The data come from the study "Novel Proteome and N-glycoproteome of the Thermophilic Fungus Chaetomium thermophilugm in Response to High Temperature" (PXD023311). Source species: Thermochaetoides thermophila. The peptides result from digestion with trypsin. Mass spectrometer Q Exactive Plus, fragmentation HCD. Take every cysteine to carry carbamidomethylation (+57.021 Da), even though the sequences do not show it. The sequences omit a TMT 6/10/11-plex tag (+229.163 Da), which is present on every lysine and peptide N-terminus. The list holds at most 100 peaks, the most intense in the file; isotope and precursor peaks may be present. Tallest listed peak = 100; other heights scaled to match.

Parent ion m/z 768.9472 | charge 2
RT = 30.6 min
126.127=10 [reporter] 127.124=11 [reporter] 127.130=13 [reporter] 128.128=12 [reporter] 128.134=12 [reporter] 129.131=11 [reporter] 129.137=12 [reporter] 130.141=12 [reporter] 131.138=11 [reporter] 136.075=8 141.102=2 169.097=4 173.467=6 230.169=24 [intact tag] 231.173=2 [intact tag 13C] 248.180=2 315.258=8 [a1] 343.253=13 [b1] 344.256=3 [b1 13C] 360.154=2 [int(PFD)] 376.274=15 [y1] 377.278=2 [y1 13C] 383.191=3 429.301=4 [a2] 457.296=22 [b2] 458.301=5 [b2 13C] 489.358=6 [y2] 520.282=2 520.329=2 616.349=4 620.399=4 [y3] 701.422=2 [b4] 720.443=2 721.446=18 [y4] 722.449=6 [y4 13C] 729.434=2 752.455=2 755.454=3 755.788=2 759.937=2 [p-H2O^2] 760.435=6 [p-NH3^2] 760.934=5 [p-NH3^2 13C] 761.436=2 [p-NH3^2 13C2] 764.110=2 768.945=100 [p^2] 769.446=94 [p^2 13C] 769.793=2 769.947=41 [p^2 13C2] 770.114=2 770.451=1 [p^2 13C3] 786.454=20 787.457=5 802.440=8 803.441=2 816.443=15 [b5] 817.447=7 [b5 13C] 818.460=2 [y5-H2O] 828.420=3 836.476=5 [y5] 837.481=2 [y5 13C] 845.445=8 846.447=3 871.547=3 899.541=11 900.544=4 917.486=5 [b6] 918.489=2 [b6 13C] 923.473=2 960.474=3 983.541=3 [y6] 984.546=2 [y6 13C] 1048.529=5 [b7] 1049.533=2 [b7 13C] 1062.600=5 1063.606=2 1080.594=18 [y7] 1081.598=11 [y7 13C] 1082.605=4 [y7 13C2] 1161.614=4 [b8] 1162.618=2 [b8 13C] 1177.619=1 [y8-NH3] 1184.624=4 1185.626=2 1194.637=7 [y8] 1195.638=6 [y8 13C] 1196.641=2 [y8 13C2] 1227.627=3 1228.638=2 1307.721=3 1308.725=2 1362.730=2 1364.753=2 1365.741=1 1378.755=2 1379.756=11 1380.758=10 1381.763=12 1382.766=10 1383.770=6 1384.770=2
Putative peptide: LNPFDTMIK (99%)
Modified residues: only the fixed ones
Elemental formula: C65[13C]8H119N13[15N]2O18S
Monoisotopic mass: 1535.8787 Da
Mass error: +0.7 ppm
Explained intensity: 75%
Cleavages seen: 8 of 8
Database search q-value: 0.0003
Protein: Uncharacterized protein (CTHT_0055160, G0SBX7)